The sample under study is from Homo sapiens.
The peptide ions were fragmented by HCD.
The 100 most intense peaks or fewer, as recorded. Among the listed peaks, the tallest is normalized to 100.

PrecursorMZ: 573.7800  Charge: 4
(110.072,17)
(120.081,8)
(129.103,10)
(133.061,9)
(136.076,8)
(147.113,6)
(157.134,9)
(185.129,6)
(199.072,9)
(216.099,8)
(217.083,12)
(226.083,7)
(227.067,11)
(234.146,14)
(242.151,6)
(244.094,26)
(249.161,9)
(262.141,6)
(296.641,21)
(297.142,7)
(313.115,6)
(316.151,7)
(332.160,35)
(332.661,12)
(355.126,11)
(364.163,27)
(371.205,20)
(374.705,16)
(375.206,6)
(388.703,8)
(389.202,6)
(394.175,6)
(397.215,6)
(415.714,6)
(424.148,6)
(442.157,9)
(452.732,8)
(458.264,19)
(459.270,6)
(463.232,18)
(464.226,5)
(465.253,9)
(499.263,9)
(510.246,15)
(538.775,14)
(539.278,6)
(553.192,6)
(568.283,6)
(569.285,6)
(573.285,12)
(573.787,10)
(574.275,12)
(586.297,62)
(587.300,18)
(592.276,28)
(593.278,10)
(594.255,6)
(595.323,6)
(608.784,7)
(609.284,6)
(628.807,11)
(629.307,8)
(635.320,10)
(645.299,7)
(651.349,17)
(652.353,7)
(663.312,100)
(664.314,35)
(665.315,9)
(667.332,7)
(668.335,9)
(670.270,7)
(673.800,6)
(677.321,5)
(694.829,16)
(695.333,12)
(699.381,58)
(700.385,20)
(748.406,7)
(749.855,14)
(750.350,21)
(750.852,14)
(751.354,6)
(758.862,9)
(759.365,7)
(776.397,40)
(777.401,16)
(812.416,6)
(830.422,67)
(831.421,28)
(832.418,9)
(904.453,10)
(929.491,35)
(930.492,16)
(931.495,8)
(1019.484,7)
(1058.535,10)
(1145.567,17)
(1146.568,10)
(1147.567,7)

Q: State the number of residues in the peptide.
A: Residues: 20.

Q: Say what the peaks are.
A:
110.072 imm H
129.103 y1-H2O
147.113 y1
157.134 int AL-CO
185.129 int AL
199.072 int SQ(+0.98)-H2O
216.099 int QS
217.083 int SQ(+0.98)
234.146 y2
242.151 int LQ
244.094 int QD
296.641 b5 2+
297.142 b5 2+ isotope
316.151 int SQ(+0.98)V
332.160 b6 2+
332.661 b6 2+ isotope
364.163 b3
371.205 y3
388.703 b7 2+
389.202 b7 2+ isotope
415.714 y7 2+
452.732 b8 2+
463.232 b4
465.253 y8 2+
499.263 y4
510.246 b9 2+
568.283 y5-H2O
586.297 y5
587.300 y5 isotope
592.276 b5
593.278 b5 isotope
608.784 b11-H2O 2+
609.284 b11-H2O 2+ isotope
628.807 y11-NH3 2+
629.307 y11-NH3 2+ isotope
635.320 a6
645.299 b6-H2O
663.312 b6
664.314 b6 isotope
665.315 b6 2nd isotope
673.800 b12-NH3 2+
694.829 y12 2+
695.333 y12 2+ isotope
699.381 y6
700.385 y6 isotope
748.406 a7
749.855 y13-H2O 2+
750.350 y13-NH3 2+
750.852 y13-NH3 2+ isotope
751.354 y13-NH3 2+ 2nd isotope
758.862 y13 2+
759.365 y13 2+ isotope
776.397 b7
777.401 b7 isotope
812.416 y7-H2O
830.422 y7
831.421 y7 isotope
832.418 y7 2nd isotope
904.453 b8
929.491 y8
930.492 y8 isotope
931.495 y8 2nd isotope
1019.484 b9
1058.535 y9
1145.567 y10
1146.568 y10 isotope
1147.567 y10 2nd isotope

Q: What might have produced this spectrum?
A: PEHVEALQDQSQ(+0.98)VMLSQHSK
Reliability: high, 98%

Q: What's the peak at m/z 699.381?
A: Ion y6 is the peak at m/z 699.381: the last 6 residues (LSQHSK), charge 1+.